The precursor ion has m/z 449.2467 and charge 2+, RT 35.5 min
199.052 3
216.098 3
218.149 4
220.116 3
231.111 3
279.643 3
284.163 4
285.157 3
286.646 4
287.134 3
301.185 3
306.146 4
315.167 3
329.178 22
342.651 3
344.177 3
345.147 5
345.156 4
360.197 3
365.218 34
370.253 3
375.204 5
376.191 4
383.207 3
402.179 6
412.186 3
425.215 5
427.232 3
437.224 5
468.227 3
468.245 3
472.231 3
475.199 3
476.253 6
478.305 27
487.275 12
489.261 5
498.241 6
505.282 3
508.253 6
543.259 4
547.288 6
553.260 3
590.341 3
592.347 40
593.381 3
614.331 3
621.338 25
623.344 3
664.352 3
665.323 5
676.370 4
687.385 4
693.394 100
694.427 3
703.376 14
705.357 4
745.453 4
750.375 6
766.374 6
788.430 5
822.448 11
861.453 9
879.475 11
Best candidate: GFTNIFAK
Reliability: 0.99
Modifications: none
Calculated monoisotopic mass: 896.4756 Da
Explained intensity: 47%
Bond coverage: 5 of 7
Protein: Large ribosomal subunit protein uL15 (rplO, Q57CS7)
Residues: 64-71
Protein's organism: Brucella abortus
Marked peaks:
- 218.149: y2 +AK
- 365.218: y3 +F
- 478.305: y4 +I
- 592.347: y5 +N
- 693.394: y6 +T
- 306.146: b3 +GFT
- 676.370: y6-NH3
- 822.448: y7-H2O
- 402.179: b4-H2O
- 216.098: internal-TN
- 375.204: internal-NIF
- 476.253: internal-FTNI

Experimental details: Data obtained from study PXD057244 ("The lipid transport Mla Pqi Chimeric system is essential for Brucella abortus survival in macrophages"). Origin (species): Brucella abortus. Conditions of this sample: material: cell lysate; extract: Strep-tag affinity pull-down of MpcA (MagStrep XT beads). Digestion: trypsin. Source instrument: timsTOF Pro.